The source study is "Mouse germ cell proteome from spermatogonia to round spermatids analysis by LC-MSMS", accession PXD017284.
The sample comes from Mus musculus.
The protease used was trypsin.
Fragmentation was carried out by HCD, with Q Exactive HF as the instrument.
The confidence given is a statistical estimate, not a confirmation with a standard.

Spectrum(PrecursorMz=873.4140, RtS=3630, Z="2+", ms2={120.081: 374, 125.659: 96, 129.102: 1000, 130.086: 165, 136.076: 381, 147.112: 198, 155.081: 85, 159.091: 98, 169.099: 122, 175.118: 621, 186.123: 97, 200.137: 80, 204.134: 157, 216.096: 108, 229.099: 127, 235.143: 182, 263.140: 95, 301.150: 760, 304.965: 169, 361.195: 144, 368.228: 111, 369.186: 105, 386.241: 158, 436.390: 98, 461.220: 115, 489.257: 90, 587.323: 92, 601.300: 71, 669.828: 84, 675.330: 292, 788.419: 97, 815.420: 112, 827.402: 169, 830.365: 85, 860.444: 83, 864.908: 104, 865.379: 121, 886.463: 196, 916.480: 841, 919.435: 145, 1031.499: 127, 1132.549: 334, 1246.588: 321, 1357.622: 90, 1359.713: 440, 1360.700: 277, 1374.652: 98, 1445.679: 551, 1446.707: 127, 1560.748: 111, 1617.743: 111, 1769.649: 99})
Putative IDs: {"KGN(+0.98)AQNTDGAIWQWR": "almost certain, 99%"}
Mods: deamidation on N3
Elemental formula: C76H112N24O24
Error: -8.4 ppm
Explained intensity: 47%
Cleavages seen: 13 of 14
Stretches of unproven order: G9-A10
What each peak is:
mz,ion
175.12,y1
361.20,y2
489.26,y3
675.33,y4
788.42,y5
916.48,y7
1031.50,y8
1132.55,y9
1246.59,y10
1374.65,y11
1445.68,y12
1617.74,y14
186.12,b2
301.15,b3
830.37,b8
1357.62,y11-NH3
169.10,b2-NH3
864.91,precursor-NH3^2
216.10,internal-NT
159.09,imm(W)